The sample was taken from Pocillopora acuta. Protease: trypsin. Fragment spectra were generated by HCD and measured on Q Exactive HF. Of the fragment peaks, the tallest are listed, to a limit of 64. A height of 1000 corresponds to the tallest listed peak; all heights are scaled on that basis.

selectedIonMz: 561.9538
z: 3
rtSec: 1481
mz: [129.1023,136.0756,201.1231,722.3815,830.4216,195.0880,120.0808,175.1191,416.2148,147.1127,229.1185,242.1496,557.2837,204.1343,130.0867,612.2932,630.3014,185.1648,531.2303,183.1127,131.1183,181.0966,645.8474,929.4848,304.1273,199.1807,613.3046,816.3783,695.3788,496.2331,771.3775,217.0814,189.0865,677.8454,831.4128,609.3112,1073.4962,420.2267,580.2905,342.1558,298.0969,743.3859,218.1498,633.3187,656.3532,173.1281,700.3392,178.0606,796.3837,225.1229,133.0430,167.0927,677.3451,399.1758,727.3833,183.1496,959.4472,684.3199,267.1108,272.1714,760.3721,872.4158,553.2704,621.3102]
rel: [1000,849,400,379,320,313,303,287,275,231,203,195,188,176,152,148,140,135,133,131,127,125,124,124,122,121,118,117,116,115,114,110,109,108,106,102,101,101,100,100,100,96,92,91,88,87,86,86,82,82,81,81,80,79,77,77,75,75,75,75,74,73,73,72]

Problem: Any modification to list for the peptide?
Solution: Yes, as follows: carbamidomethylation on C12.

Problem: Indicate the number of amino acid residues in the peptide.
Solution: 15 residues in total.

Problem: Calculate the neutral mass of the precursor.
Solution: It comes to 1682.840 Da, via (m/z − 1.00728) × 3.

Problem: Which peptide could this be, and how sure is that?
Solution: LQAQQDAVSLVC[Carbamidomethyl]HSK (confidence 99%)

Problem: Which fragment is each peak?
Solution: 129.10 is y1-H2O, 830.42 is y7, 147.11 is y1, 242.15 is b2, 130.09 is y1-NH3, 612.29 is y5-H2O, 630.30 is y5, 531.23 is y4, 929.48 is y8, 613.30 is y11-H2O^2, 743.39 is y6, 225.12 is b2-NH3, 133.04 is imm(C(cam)), 760.37 is b14-H2O^2

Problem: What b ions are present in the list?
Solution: b2.

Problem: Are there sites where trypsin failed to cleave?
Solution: None present.

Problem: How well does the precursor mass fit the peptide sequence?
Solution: Calculation gives m/z 561.9543, hence an error of -0.9 ppm.